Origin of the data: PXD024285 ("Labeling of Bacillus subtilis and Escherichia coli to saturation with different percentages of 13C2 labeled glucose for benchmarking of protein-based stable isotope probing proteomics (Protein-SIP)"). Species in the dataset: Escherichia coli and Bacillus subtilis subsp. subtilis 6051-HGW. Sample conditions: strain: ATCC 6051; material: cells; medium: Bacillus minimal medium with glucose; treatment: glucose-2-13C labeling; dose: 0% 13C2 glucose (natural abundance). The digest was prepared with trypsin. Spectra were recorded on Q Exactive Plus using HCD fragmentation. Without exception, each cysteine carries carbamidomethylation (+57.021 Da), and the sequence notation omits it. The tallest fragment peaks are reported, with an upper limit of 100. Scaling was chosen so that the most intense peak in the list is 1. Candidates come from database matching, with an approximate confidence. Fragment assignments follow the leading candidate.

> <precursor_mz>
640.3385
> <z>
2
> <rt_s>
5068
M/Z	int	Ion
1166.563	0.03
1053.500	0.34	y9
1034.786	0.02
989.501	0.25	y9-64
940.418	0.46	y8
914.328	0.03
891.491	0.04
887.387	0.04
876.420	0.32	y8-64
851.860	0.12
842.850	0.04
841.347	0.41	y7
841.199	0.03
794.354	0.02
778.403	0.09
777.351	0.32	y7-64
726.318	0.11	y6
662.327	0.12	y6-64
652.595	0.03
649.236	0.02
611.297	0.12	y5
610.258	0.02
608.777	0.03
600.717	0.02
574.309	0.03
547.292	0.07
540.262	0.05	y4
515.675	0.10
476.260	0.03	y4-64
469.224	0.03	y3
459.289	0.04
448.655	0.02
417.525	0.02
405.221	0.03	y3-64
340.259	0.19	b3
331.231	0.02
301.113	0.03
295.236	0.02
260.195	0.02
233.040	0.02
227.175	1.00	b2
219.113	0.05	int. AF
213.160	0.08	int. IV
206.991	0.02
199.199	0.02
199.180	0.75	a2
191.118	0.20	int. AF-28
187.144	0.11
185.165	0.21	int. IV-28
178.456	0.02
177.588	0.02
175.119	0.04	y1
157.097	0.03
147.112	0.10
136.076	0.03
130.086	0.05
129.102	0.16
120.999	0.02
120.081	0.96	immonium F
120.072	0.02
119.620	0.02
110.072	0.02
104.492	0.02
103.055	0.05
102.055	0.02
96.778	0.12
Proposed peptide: ILIVDDAAFM[Oxidation]R - secure
Modifications: oxidation on M10
Elemental formula: C57H94N14O17S
Monoisotopic mass: 1278.6642 Da
Mass error: -1.4 ppm
Intensity explained: 77%
Source protein: Chemotaxis protein CheY (cheY, P24072)
Protein's organism: Bacillus subtilis